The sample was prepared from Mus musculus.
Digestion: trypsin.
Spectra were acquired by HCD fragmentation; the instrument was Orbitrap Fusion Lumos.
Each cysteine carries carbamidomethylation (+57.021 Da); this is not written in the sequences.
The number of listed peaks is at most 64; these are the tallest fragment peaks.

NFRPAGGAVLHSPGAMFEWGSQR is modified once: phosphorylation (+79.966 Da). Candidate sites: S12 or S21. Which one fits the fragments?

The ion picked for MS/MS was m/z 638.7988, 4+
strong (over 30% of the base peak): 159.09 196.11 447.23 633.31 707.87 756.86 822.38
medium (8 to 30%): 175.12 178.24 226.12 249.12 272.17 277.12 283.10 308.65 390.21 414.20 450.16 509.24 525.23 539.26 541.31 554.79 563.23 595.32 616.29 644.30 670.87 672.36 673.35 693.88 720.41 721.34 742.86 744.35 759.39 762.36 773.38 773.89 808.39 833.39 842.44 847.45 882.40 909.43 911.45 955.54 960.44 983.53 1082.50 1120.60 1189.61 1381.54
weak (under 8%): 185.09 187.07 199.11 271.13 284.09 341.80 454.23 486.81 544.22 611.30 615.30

The peptide is NFRPAGGAVLHS(ph)PGAMFEWGSQR, with the modification on S12. For y4 at 447.23, y5 at 633.31 and b15^2 at 756.86, S12 gives a match and placement on S21 gives none.

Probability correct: 0.99
Peak labels:
| m/z | ion |
|---|---|
| 159.09 | imm W |
| 175.12 | y1 |
| 226.12 | internal PAG |
| 249.12 | internal FE-28 |
| 277.12 | internal FE |
| 308.65 | y5-17^2 |
| 390.21 | y3 |
| 447.23 | y4 |
| 595.32 | b12-98^2 |
| 615.30 | y5-18 |
| 616.29 | y5-17 |
| 633.31 | y5 |
| 644.30 | b12^2 |
| 672.36 | b14-98^2 |
| 707.87 | b15-98^2 |
| 721.34 | b14^2 |
| 744.35 | y6-18 |
| 756.86 | b15^2 |
| 762.36 | y6 |
| 773.38 | b16-98^2 |
| 822.38 | b16^2 |
| 882.40 | y15-18^2 |
| 909.43 | y7 |
| 911.45 | b18-98^2 |
| 955.54 | a10 |
| 960.44 | b18^2 |
| 983.53 | b10 |
| 1120.60 | b11 |
| 1189.61 | b12-98 |